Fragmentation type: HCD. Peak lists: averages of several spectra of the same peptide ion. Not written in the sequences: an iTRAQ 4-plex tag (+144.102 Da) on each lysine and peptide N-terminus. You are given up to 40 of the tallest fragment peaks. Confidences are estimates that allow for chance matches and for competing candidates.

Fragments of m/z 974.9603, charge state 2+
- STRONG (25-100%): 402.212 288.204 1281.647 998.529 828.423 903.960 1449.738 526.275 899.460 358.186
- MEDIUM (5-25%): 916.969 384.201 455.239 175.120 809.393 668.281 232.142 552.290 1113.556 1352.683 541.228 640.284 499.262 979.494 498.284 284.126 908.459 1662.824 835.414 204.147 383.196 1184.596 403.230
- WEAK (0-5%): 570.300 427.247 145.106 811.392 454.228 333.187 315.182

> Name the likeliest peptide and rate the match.
STS(ph)PAPADVAPAQEDLR - 98%

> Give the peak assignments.
y1+ (175.120); y2+ (288.204); y3+ (403.230); y7+ (828.423); y8+ (899.460); y9+ (998.529); y10+ (1113.556); y11+ (1184.596); y12+ (1281.647); y13+ (1352.683); y14+ (1449.738); b1+ (232.142); b2+ (333.187); b5+ (668.281); y7-NH3+ (811.392); b2-H2O+ (315.182); b3-H3PO4+ (402.212); b4-H3PO4+ (499.262); b5-H3PO4+ (570.300); a1+ (204.147); a5+ (640.284); int. PAD (284.126); int. PADV (383.196); int. PADVA (454.228); int. PAQED (541.228); cleaved tag (145.106)